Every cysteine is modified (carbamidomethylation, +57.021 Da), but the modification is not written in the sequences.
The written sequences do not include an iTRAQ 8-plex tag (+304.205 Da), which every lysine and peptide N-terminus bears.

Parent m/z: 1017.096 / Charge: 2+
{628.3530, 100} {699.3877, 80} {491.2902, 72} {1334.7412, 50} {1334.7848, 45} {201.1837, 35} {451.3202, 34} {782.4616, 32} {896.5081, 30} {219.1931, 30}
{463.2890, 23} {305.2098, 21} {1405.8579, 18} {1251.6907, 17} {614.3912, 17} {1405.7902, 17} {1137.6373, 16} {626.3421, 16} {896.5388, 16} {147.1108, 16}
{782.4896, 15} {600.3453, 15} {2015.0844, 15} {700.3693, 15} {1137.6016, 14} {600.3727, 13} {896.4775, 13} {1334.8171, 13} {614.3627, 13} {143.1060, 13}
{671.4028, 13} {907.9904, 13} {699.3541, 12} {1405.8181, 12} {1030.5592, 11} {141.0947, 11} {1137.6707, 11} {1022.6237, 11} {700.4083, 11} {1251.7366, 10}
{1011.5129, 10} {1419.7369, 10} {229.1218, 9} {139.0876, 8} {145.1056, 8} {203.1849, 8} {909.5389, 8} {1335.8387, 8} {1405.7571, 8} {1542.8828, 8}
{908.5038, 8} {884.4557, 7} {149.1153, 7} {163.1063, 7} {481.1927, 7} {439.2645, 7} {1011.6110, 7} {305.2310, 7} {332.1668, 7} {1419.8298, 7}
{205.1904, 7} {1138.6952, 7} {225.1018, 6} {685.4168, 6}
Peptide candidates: {"WHAPLIDNPAYK": "near certain, 99%"}
Modifications: only the fixed ones
Elemental formula: C82[13C]14H145N23[15N]2O23
Bond coverage: 10 of 11
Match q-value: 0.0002
Precursor neutral mass: 2032.177 Da
Fragment ions:
{628.3530, 100}(b(2)) {699.3877, 80}(b(3)) {491.2902, 72}(b(1)) {1334.7412, 50}(y(9)) {1334.7848, 45}(unknown) {201.1837, 35}(unknown) {451.3202, 34}(y(1)) {782.4616, 32}(y(4)) {896.5081, 30}(y(5)) {219.1931, 30}(unknown)
{463.2890, 23}(a(1)) {305.2098, 21}(unknown) {1405.8579, 18}(unknown) {1251.6907, 17}(b(8)) {614.3912, 17}(y(2)) {1405.7902, 17}(y(10)) {1137.6373, 16}(b(7)) {626.3421, 16}(b(8)++) {896.5388, 16}(unknown) {147.1108, 16}(unknown)
{782.4896, 15}(unknown) {600.3453, 15}(a(2)) {2015.0844, 15}(unknown) {700.3693, 15}(unknown) {1137.6016, 14}(unknown) {600.3727, 13}(unknown) {896.4775, 13}(unknown) {1334.8171, 13}(unknown) {614.3627, 13}(unknown) {143.1060, 13}(unknown)
{671.4028, 13}(a(3)) {907.9904, 13}(unknown) {699.3541, 12}(unknown) {1405.8181, 12}(unknown) {1030.5592, 11}(unknown) {141.0947, 11}(unknown) {1137.6707, 11}(unknown) {1022.6237, 11}(b(6)) {700.4083, 11}(unknown) {1251.7366, 10}(unknown)
{1011.5129, 10}(unknown) {1419.7369, 10}(unknown) {229.1218, 9}(unknown) {139.0876, 8}(unknown) {145.1056, 8}(unknown) {203.1849, 8}(unknown) {909.5389, 8}(b(5)) {1335.8387, 8}(unknown) {1405.7571, 8}(unknown) {1542.8828, 8}(y(11))
{908.5038, 8}(unknown) {884.4557, 7}(unknown) {149.1153, 7}(unknown) {163.1063, 7}(unknown) {481.1927, 7}(unknown) {439.2645, 7}(unknown) {1011.6110, 7}(unknown) {305.2310, 7}(unknown) {332.1668, 7}(unknown) {1419.8298, 7}(unknown)
{205.1904, 7}(unknown) {1138.6952, 7}(unknown) {225.1018, 6}(unknown) {685.4168, 6}(y(3))

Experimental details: The sample under study is from Arachis hypogaea. Recorded for this sample: run type: fraction series; material: shell; extract: high-pH reversed-phase peptide fraction; itraq channels: mixed treatment conditions. Digestion was done with trypsin. The data come from TripleTOF 5600.